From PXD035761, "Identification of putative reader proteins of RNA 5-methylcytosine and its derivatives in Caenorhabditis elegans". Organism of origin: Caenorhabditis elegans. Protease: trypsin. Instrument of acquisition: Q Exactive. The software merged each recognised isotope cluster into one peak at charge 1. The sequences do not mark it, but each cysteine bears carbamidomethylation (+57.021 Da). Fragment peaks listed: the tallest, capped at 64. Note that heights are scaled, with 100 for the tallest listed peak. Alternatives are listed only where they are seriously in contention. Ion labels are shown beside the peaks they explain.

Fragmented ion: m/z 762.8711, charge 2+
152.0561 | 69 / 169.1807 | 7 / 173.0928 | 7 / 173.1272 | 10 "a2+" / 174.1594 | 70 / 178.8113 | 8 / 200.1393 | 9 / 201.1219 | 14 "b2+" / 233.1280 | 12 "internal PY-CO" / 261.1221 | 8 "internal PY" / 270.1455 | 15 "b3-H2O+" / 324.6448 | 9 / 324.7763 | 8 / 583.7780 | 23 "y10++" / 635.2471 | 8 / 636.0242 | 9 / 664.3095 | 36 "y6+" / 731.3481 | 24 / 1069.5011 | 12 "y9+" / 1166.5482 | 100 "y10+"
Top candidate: LSSAPYEIASMAER
Confidence: 90%
PTMs: none | Formula: C65H105N17O23S | Matched intensity: 50% | Backbone bonds with an ion: 4 of 13 | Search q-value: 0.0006 | Source protein: Rap guanine nucleotide exchange factor (pxf-1, G5EDB9) | Species: Caenorhabditis elegans | Neutral mass: 1523.728 Da